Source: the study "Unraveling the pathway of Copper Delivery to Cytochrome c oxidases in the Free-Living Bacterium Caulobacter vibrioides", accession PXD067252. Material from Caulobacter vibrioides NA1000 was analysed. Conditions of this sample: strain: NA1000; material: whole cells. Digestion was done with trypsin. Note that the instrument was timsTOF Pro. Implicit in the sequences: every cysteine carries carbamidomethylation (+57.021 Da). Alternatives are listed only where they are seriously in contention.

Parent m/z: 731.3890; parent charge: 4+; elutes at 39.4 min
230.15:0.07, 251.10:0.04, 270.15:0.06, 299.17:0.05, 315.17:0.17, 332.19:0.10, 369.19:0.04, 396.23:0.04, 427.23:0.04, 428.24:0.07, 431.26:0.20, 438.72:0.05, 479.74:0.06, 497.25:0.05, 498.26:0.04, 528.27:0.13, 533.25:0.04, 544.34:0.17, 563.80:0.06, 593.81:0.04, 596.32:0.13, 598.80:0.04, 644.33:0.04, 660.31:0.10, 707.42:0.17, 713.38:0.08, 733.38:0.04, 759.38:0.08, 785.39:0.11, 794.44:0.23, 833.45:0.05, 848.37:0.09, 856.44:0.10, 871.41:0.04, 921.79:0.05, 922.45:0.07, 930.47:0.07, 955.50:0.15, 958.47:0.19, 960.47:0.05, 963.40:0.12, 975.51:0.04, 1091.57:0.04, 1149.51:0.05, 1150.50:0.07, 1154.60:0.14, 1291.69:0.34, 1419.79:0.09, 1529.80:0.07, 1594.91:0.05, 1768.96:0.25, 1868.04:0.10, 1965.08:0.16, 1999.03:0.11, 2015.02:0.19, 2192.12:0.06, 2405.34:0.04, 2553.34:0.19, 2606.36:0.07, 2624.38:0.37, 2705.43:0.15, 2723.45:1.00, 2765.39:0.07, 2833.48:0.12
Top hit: AQVAGRPDYPVFTTKPATDLSYLVNAK (almost certain)
Modified residues: none | Elemental formula: C133H208N34O40 | Precursor mass error: -0.6 ppm | Intensity explained: 68% | Bond coverage: 15 of 26 | Source protein: Bifunctional protein PutA (putA, A0A0H3C5Q1) | Measured neutral mass: 2921.527 Da
Fragment assignments: 332.19 [y3 +NAK], 431.26 [y4 +V], 544.34 [y5 +L], 707.42 [y6 +Y], 794.44 [y7 +S], 1291.69 [y12], 1419.79 [y13 +K], 1768.96 [y16 +FTT], 1868.04 [y17 +V], 1965.08 [y18 +P], 2553.34 [y23], 2624.38 [y24 +A], 2723.45 [y25 +V], 299.17 [b3 +AQV], 427.23 [b5 +AG], 958.47 [b9], 479.74 [b9^2], 528.27 [b10^2 +P], 1154.60 [b11 +V], 2705.43 [b25], 315.17 [y3-17], 2606.36 [y24-18], 2833.48 [y26-18], 856.44 [b16-17^2], 1999.03 [b19-17], 230.15 [TK internal], 251.10 [SY internal], 270.15 [PAT internal], 369.19 [RPD internal], 498.26 [PATDL internal]